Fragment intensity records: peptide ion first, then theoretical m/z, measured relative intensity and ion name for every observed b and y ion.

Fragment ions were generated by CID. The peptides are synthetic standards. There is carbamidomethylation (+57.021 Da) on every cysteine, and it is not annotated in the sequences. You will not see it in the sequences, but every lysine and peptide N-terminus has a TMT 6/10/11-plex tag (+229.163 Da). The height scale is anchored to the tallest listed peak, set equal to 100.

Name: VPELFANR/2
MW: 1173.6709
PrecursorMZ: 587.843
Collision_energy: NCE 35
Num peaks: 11
175.119 2 y1
329.239 38 b1
507.267 2 y4
555.334 16 b3
620.352 16 y5
668.418 8 b4
749.394 1 y6
815.486 8 b5
846.447 100 y7
886.524 6 b6
1000.567 8 b7

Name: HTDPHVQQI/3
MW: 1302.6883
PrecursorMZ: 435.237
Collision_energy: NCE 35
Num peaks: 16
132.102 3 y1
234.642 1 b2²⁺
260.160 4 y2
292.156 19 b3²⁺
312.677 4 y5²⁺
361.203 4 y6²⁺
367.229 3 b1
388.219 4 y3
409.211 21 b5²⁺
418.717 9 y7²⁺
458.746 6 b6²⁺
469.241 1 y8²⁺
522.775 13 b7²⁺
583.304 18 b3
586.804 100 b8²⁺
721.399 3 y6

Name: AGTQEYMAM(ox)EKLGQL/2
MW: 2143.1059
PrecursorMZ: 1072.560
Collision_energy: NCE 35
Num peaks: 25
301.207 5 b1
358.229 10 b2
459.276 7 b3
587.335 17 b4
714.875 3 y10²⁺
716.378 52 b5
787.524 53 y5
843.426 27 y12²⁺
857.931 63 b11²⁺
879.441 35 b6
914.473 75 b12²⁺
916.567 22 y6
922.460 3 y14²⁺
942.984 33 b13²⁺
1007.013 100 b14²⁺
1010.481 60 b7
1081.519 27 b8
1134.639 17 y8
1228.554 8 b9
1265.679 15 y9
1357.597 22 b10
1428.743 15 y10
1557.785 8 y11
1685.844 3 y12
1843.913 7 y14

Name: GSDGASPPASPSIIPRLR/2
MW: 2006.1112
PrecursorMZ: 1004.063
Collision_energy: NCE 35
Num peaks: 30
489.251 31 b3
541.357 4 y4
546.272 3 b4
617.309 6 b5
652.396 7 y12²⁺
654.441 1 y5
695.912 3 y13²⁺
704.341 17 b6
759.941 100 y15²⁺
767.525 1 y6
801.394 2 b7
817.455 2 y16²⁺
854.557 1 y7
860.465 2 b16²⁺
860.971 3 y17²⁺
898.447 1 b8
917.007 12 b17²⁺
951.610 11 y8
969.484 5 b9
1038.642 5 y9
1056.516 5 b10
1206.732 3 y11
1303.784 14 y12
1353.685 3 b13
1390.817 3 y13
1466.769 6 b14
1518.875 26 y15
1719.923 1 b16
1720.934 1 y17
1833.007 6 b17

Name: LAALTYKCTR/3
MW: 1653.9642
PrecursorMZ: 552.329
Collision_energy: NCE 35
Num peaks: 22
175.119 8 y1
276.167 4 y2
343.254 20 b1
397.231 2 y4²⁺
414.291 18 b2
436.197 6 y3
478.763 10 y5²⁺
485.328 39 b3
529.287 16 y6²⁺
585.829 12 y7²⁺
598.413 31 b4
610.394 67 b7²⁺
621.347 27 y8²⁺
656.866 100 y9²⁺
690.410 33 b8²⁺
699.460 20 b5
740.934 43 b9²⁺
793.455 4 y4
862.524 2 b6
956.518 4 y5
1057.566 6 y6
1170.650 2 y7

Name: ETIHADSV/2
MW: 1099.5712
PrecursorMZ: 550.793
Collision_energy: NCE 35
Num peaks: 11
205.118 2 y2
355.705 38 b4²⁺
391.182 28 y4
448.737 100 b6²⁺
460.260 17 b2
492.253 79 b7²⁺
528.241 13 y5
573.345 20 b3
641.325 6 y6
710.403 21 b4
781.441 5 b5

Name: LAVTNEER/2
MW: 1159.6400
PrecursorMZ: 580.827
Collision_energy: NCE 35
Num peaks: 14
175.119 14 y1
304.162 67 y2
343.254 20 b1
414.291 20 b2
433.204 2 y3
513.360 35 b3
547.247 4 y4
614.407 14 b4
648.295 11 y5
728.450 18 b5
747.363 15 y6
818.400 42 y7
857.493 100 b6
986.536 35 b7

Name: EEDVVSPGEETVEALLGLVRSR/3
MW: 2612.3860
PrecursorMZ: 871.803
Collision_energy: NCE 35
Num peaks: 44
315.706 2 y5²⁺
344.217 3 y6²⁺
359.213 5 b1
400.759 9 y7²⁺
457.301 3 y8²⁺
488.255 10 b2
517.320 2 y4
557.341 2 y10²⁺
603.282 58 b3
606.875 4 y11²⁺
630.405 3 y5
657.399 16 y12²⁺
687.426 8 y6
702.351 20 b4
721.920 20 y13²⁺
786.441 9 y14²⁺
800.510 10 y7
801.419 44 b5
814.952 13 y15²⁺
863.478 13 y16²⁺
888.451 35 b6
906.994 11 y17²⁺
913.594 5 y8
956.529 21 y18²⁺
984.631 9 y9
985.504 4 b7
1006.063 100 y19²⁺
1042.525 5 b8
1063.576 23 y20²⁺
1113.674 5 y10
1128.098 22 y21²⁺
1171.568 9 b9
1176.628 10 b20²⁺
1212.742 3 y11
1220.144 22 b21²⁺
1300.611 7 b10
1313.790 3 y12
1401.658 4 b11
1442.833 2 y13
1500.727 5 b12
1628.897 1 y15
1629.769 6 b13
1700.806 1 b14
1813.891 1 b15

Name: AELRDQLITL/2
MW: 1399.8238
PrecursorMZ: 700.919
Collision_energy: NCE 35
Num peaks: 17
233.150 6 y2
301.207 6 b1
407.735 41 b5²⁺
430.250 28 b2
471.764 28 b6²⁺
528.306 45 b7²⁺
543.334 12 b3
584.848 100 b8²⁺
587.376 3 y5
635.372 70 b9²⁺
814.462 24 b5
858.504 4 y7
942.521 5 b6
971.588 30 y8
1055.605 15 b7
1100.631 9 y9
1168.689 16 b8

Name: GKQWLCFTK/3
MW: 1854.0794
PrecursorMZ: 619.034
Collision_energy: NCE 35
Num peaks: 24
287.192 2 b1
322.728 7 b2²⁺
376.276 30 y1
386.758 24 b3²⁺
449.257 5 y5²⁺
477.323 37 y2
479.797 100 b4²⁺
536.339 89 b5²⁺
542.297 1 y6²⁺
606.326 1 y7²⁺
624.392 20 y3
644.450 10 b2
689.889 24 b7²⁺
740.413 24 b8²⁺
772.508 9 b3
784.422 84 y4
897.507 24 y5
958.587 5 b4
1071.672 5 b5
1083.586 8 y6
1211.644 2 y7
1231.702 2 b6
1378.771 2 b7
1479.818 1 b8